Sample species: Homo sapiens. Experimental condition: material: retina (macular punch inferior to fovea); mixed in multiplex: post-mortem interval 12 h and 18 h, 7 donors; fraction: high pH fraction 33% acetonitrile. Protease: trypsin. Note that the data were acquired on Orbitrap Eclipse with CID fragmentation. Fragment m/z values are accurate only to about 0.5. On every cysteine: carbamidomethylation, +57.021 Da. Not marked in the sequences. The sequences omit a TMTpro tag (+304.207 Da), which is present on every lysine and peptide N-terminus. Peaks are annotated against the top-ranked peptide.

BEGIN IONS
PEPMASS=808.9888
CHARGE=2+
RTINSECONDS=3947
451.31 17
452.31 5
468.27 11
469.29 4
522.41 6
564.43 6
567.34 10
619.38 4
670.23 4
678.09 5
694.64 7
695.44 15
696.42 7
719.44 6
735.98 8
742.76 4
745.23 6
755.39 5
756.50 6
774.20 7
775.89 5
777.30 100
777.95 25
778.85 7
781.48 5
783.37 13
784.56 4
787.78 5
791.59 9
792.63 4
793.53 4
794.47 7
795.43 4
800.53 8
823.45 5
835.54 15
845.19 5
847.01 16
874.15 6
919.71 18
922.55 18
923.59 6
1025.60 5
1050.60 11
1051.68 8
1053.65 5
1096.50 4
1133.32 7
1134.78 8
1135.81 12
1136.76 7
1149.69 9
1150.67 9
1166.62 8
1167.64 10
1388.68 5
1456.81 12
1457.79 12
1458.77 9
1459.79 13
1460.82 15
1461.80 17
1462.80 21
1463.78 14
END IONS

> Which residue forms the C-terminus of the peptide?
K, lysine.

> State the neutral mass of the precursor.
By the relation M = (m/z − 1.00728) × 2, M is 1615.963 Da.

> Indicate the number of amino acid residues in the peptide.
Number of residues: 9.

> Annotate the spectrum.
{"y1 +K": 451.31, "y2 +L": 564.43, "y4 +QM": 823.45, "y7 +GAV": 1050.60, "y8 +V": 1149.69, "b1 +Y": 468.27, "b2 +V": 567.34, "b5 +GAV": 794.47, "b7 +QM": 1053.65, "b8 +L": 1166.62, "a7": 1025.60, "y3 or b4": 695.44, "y5 or b6": 922.55, "y1 M+1": 452.31, "b1 M+1": 469.29, "b5 M+1": 795.43, "y7 M+1": 1051.68}

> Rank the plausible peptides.
#1 YVGAVQMLK [0.99]

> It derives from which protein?
Sorting nexin-29 (SNX29, Q8TEQ0), residues 544 to 552.

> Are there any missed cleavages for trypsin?
None present.